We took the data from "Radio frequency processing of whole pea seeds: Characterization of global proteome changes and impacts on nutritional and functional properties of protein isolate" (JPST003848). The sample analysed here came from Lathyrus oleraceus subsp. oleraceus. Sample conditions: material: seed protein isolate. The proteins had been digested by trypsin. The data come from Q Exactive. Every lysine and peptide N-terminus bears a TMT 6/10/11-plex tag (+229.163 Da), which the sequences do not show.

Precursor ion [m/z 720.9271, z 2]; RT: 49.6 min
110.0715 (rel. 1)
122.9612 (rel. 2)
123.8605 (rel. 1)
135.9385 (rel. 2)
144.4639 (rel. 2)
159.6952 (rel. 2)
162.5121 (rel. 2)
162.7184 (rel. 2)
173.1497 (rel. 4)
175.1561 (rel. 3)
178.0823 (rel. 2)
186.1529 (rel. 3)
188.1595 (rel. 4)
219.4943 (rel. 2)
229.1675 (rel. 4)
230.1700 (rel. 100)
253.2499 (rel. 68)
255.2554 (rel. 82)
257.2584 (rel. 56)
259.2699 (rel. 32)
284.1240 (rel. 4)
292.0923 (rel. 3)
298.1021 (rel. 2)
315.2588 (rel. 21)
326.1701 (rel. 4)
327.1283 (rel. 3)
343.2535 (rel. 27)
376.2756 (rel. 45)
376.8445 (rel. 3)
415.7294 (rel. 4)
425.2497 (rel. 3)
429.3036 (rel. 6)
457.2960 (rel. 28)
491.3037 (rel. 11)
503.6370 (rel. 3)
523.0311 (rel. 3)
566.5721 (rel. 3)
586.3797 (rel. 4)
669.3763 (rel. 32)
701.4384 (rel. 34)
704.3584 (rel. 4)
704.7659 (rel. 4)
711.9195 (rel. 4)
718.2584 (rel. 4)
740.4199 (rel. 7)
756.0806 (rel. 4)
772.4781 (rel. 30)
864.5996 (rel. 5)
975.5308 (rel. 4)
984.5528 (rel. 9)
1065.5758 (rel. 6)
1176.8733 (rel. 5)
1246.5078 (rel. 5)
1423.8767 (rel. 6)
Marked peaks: {"376.28": "y1", "491.30": "y2", "701.44": "y4", "772.48": "y5", "984.55": "y7", "343.25": "b1", "457.30": "b2", "669.38": "b4", "740.42": "b5", "1065.58": "b8", "586.38": "y3-H2O", "315.26": "a1", "429.30": "a2", "711.92": "precursor-H2O++", "284.12": "int. PDA", "326.17": "int. PLD", "327.13": "int. NPD", "230.17": "tag ion"}
Putative peptide: INPDAPLDK
Confidence: confident, 99%
Mods: only the fixed ones; Formula: C59[13C]8H111N13[15N]2O19; Error: +0.5 ppm; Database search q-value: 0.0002; Neutral mass: 1439.840 Da; Order not fixed by the main ion series: P3-D4, P6-L7